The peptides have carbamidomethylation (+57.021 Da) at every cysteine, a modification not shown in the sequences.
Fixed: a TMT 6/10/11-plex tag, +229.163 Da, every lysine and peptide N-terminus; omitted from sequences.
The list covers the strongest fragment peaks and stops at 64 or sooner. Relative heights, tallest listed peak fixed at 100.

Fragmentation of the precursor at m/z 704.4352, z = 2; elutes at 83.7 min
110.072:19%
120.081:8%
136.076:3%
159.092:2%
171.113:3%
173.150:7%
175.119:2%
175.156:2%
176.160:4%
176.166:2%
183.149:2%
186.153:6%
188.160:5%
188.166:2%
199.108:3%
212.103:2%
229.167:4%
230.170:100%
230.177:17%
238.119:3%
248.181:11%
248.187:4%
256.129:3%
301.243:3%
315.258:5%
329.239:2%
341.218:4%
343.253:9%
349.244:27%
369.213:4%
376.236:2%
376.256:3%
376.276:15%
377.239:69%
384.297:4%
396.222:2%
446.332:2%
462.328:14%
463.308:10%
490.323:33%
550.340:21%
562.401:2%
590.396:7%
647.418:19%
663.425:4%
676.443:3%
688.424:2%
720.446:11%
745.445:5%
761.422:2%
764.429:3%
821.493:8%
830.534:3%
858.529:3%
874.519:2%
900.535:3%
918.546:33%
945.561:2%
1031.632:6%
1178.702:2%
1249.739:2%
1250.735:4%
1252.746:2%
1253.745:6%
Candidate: FLPTGISSK (99%)
Molecular formula: C60[13C]8H112N12[15N]2O17; Calculated mass: 1406.8539 Da; Mass error: +1.4 ppm; Bonds covered: 8 of 8; Precursor neutral mass: 1406.856 Da; Order not shown by the fragments: none
Fragment matches: 376.28 is y1+, 463.31 is y2+, 550.34 is y3+, 663.43 is y4+, 720.45 is y5+, 821.49 is y6+, 918.55 is y7+, 1031.63 is y8+, 377.24 is b1+, 490.32 is b2+, 688.42 is b4+, 745.45 is b5+, 858.53 is b6+, 945.56 is b7+, 900.54 is y7-H2O+, 349.24 is a1+, 462.33 is a2+, 830.53 is a6+, 171.11 is GI internal, 199.11 is PT internal, 238.12 is PTG-H2O internal, 256.13 is PTG internal, 369.21 is LPTG internal, 120.08 is Imm-F, 230.17 is tag ion

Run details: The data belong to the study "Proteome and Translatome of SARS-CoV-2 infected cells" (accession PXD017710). The sample was sourced from Homo sapiens. Digestion was done with trypsin. MS/MS on Q Exactive HF, fragmentation by HCD.